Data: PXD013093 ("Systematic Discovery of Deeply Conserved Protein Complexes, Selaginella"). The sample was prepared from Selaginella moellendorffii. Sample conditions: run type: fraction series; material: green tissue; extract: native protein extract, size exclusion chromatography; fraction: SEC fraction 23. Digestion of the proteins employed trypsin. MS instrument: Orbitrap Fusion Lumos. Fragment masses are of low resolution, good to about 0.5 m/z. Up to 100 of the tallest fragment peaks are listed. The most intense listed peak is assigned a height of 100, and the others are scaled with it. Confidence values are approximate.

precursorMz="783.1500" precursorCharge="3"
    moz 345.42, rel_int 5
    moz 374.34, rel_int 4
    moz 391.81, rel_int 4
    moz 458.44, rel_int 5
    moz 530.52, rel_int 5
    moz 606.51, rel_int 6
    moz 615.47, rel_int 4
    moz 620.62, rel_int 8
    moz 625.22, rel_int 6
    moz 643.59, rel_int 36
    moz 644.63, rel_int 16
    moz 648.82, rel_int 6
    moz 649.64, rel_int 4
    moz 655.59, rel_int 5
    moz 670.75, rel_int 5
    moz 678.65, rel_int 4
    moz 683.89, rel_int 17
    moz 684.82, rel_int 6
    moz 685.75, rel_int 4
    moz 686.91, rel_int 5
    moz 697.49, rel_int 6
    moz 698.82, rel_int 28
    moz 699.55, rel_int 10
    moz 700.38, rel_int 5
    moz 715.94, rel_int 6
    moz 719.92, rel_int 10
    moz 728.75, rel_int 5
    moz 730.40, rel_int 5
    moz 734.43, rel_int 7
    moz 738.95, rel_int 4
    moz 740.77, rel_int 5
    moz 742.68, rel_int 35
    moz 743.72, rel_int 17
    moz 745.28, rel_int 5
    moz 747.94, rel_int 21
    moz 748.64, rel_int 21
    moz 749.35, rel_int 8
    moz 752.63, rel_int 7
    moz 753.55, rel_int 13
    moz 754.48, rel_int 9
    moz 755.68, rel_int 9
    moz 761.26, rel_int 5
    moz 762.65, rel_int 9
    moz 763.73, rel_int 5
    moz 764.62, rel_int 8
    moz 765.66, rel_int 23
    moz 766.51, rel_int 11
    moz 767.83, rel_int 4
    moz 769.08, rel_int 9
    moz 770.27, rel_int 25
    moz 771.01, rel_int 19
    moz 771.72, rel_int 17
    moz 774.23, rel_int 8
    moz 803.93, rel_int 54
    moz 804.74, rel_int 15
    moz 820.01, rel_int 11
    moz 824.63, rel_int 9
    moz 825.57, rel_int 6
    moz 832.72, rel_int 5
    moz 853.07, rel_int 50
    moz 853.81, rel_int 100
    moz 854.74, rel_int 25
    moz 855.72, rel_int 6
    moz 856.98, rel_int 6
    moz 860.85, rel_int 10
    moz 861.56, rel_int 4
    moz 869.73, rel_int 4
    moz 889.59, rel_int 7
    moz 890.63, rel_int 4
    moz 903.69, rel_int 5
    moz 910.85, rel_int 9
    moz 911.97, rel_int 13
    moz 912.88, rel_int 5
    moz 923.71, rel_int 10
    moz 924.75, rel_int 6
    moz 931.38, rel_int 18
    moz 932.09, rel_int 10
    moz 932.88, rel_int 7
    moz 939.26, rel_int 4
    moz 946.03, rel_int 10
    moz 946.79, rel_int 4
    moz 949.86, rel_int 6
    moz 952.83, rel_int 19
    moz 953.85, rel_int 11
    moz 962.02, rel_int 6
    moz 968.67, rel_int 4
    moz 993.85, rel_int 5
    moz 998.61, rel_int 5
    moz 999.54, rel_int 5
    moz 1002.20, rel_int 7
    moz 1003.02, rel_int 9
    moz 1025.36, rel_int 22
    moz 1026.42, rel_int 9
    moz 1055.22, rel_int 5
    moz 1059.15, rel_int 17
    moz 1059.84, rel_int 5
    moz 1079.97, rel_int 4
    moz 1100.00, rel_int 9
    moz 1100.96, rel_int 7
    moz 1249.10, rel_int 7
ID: FILLGVVPAPLQFVAPNILLGR [very high, 99%]
Modified residues: none | Error: +3.8 ppm | Matched intensity: 46% | From protein: Enoyl reductase (ER) domain-containing protein (SELMODRAFT_187673, D8TEG6)
What each peak is:
- y3, 345.42
- b3, 374.34
- y4, 458.44
- b6, 643.59
- b6 13C, 644.63
- b13^2, 698.82
- y13^2, 719.92
- b7, 742.68
- b7 13C, 743.72
- y7-17, 765.66
- y7-17 13C, 766.51
- y15^2, 803.93
- y16^2, 853.07
- y8, 853.81
- y8 13C, 854.74
- b9, 910.85
- y18^2, 931.38
- b18^2, 946.03
- y9, 952.83
- y9 13C, 953.85
- b20^2, 1059.15
- y10, 1100.00